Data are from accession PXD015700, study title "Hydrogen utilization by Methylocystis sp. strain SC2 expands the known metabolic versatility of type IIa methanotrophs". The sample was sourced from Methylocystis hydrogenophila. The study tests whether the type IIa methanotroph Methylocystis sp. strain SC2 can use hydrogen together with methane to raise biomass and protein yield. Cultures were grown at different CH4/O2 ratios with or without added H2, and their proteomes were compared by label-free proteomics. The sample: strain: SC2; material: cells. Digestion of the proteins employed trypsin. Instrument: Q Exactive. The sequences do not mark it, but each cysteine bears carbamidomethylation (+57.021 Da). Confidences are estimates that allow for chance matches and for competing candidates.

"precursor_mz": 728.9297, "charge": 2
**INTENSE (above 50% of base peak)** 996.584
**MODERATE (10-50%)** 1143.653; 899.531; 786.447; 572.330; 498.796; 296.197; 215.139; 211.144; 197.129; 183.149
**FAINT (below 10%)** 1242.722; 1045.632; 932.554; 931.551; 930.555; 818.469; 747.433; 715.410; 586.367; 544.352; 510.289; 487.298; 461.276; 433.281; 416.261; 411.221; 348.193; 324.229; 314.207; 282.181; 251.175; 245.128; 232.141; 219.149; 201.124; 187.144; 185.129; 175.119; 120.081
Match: LTVFPIAEVAAIGR - 0.99
Chemical formula: C68H113N17O18
Monoisotopic mass: 1455.8449 Da
Precursor mass error: -0.1 ppm
Intensity explained: 93%
Neutral mass: 1455.845 Da
What each peak is:
996.58,y10
296.20,b3-H2O
786.45,y8
498.80,y10++
1143.65,y11
197.13,b2-H2O
215.14,b2
899.53,y9
183.15,PI-CO internal
211.14,PI internal
572.33,y11++
715.41,y7
120.08,imm. F
314.21,b3
1242.72,y12
586.37,y6
433.28,a4
487.30,y5
187.14,a2
416.26,y4
201.12,TV internal
232.14,y2
282.18,PIA internal
411.22,PIAE internal
175.12,y1
348.19,TVF internal
245.13,FP internal
185.13,IA internal
461.28,b4
510.29,PIAEV internal